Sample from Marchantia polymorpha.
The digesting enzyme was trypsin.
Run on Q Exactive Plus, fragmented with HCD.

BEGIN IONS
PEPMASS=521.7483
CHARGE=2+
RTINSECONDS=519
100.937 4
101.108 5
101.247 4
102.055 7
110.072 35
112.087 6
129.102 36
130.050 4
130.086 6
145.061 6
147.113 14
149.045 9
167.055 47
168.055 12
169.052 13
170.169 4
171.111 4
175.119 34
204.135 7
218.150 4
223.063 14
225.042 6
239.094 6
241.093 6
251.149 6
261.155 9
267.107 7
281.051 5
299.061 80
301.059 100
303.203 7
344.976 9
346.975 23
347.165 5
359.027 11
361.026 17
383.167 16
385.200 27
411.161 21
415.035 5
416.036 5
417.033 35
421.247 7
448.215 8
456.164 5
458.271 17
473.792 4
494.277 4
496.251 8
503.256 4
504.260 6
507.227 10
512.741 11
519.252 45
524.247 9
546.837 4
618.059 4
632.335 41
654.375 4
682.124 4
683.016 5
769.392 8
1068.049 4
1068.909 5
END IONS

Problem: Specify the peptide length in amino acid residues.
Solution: 10 residues long.

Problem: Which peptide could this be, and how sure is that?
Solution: SGEHLATGDR (99%)

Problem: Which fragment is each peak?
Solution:
y(1)	175.119
y(3)	347.165
y(4)	448.215
y(5)	519.252
y(6)	632.335
y(7)	769.392
y(7) 2+	385.200
b(2)	145.061
b(4)	411.161
b(5)	524.247
a(4)	383.167
a(5)	496.251
precursor-H2O 2+	512.741
imm(E)	102.055
imm(H)	110.072
imm(R-NH3)	112.087